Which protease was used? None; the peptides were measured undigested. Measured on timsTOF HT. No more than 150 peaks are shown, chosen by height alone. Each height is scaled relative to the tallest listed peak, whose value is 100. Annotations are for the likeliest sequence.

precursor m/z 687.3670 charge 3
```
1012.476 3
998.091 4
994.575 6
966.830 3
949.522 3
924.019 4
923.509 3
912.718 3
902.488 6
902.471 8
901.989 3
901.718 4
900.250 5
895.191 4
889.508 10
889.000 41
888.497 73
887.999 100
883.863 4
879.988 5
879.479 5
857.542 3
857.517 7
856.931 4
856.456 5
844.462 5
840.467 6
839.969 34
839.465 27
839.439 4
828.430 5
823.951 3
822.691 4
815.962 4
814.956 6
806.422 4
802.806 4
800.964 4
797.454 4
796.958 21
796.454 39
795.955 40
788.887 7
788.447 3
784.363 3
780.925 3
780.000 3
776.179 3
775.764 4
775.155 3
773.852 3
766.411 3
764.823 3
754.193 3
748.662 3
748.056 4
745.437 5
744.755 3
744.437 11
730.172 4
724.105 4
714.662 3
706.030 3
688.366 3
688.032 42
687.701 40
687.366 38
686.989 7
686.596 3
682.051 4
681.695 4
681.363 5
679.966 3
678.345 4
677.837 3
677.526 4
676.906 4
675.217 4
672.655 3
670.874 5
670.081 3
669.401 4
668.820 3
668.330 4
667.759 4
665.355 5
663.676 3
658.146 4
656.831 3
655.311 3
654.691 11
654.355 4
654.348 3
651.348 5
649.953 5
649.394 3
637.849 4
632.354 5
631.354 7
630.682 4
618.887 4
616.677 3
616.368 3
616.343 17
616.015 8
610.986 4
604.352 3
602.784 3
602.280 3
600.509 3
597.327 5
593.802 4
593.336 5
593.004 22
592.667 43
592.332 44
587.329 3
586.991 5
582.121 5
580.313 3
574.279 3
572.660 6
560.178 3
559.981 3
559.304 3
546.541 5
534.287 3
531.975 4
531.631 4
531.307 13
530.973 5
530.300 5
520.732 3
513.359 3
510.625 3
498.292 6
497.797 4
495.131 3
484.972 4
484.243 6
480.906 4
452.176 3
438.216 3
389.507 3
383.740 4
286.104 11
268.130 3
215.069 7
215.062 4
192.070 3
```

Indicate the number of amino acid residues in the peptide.
Number of residues: 18.

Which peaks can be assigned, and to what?
* 887.999 = y15^2
* 888.497 = y15^2 isotope
* 592.332 = y15^3
* 592.667 = y15^3 isotope
* 688.032 = precursor^3 2nd isotope
* 889.000 = y15^2 2nd isotope
* 687.701 = precursor^3 isotope
* 795.955 = y13^2
* 796.454 = y13^2 isotope
* 687.366 = precursor^3
* 839.969 = y14^2 isotope
* 839.465 = y14^2
* 593.004 = y15^3 2nd isotope
* 796.958 = y13^2 2nd isotope
* 744.437 = y6
* 286.104 = b3
* 889.508 = y15^2 3rd isotope
* 616.015 = y16^3
* 631.354 = y5
* 857.517 = y7
* 215.069 = b2
* 994.575 = y8
* 840.467 = y14^2 2nd isotope
* 484.243 = internal PEEK
* 879.479 = y15-NH3^2
* 681.363 = precursor-H2O^3
* 593.336 = y15^3 3rd isotope
* 632.354 = y5 isotope
* 745.437 = y6 isotope
* 879.988 = y15-NH3^2 isotope
* 597.327 = internal PEEKL
* 530.300 = y4
* 497.797 = y8^2
* 681.695 = precursor-H2O^3 isotope
* 668.330 = internal PSPEEK
* 797.454 = y13^2 3rd isotope
* 654.355 = y17^3
* 924.019 = y16^2 isotope
* 602.280 = b11^2
* 923.509 = y16^2
* 602.784 = b11^2 isotope
* 688.366 = precursor^3 3rd isotope
* 452.176 = b5-H2O

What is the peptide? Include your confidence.
[Acetyl]-GDAPSPEEKLHLITRNLQ [confident, 99%]